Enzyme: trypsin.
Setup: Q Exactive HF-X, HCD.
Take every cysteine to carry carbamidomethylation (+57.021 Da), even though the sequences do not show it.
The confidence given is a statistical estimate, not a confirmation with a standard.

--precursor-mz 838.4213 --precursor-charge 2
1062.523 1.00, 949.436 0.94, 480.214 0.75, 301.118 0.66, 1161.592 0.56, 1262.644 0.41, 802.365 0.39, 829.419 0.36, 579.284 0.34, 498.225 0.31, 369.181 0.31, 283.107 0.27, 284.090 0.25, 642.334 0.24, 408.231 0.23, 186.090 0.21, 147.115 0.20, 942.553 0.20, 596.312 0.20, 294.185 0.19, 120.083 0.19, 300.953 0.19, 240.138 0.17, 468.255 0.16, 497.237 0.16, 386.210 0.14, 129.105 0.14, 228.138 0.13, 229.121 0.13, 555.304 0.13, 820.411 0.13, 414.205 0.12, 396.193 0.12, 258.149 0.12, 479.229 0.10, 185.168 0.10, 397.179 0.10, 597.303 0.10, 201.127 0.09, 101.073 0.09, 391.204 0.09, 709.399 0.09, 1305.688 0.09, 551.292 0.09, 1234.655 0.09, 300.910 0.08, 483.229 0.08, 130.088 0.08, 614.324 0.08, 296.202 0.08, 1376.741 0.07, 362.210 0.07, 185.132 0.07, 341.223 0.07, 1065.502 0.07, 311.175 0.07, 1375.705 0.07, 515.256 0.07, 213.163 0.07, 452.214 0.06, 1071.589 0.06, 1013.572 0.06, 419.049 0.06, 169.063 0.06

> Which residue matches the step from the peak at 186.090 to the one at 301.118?
Subtraction gives 115.028, which matches the residue mass of aspartate (D) (115.027).

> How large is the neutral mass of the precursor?
1674.828 Da, from (m/z − 1.00728) × 2.

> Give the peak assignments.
{"y(1)": 147.115, "y(2)": 294.185, "y(3)": 408.231, "y(4)": 555.304, "y(5)": 642.334, "y(6)": 802.365, "y(7)": 949.436, "y(8)": 1062.523, "y(9)": 1161.592, "y(10)": 1262.644, "b(2)": 186.090, "b(3)": 301.118, "b(4)": 414.205, "b(5)": 515.256, "b(6)": 614.324, "y(1)-H2O": 129.105, "y(1)-NH3": 130.088, "y(3)-NH3": 391.204, "b(2)-NH3": 169.063, "b(3)-H2O": 283.107, "b(3)-NH3": 284.090, "b(4)-H2O": 396.193, "b(4)-NH3": 397.179, "b(5)-H2O": 497.237, "b(5)-NH3": 498.225, "b(6)-H2O": 596.312, "b(7)-H2O": 709.399, "a(1)": 101.073, "a(4)": 386.210, "prec-H2O++": 829.419, "internal VI-CO": 185.168, "internal TV": 201.127, "internal VI": 213.163, "internal DL": 229.121, "imm(F)": 120.083}

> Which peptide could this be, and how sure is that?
{"QGDLTVIFCSFNFK": 0.99}

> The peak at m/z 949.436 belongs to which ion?
Ion y(7) is the peak at m/z 949.436: the last 7 residues (FCSFNFK), charge 1+.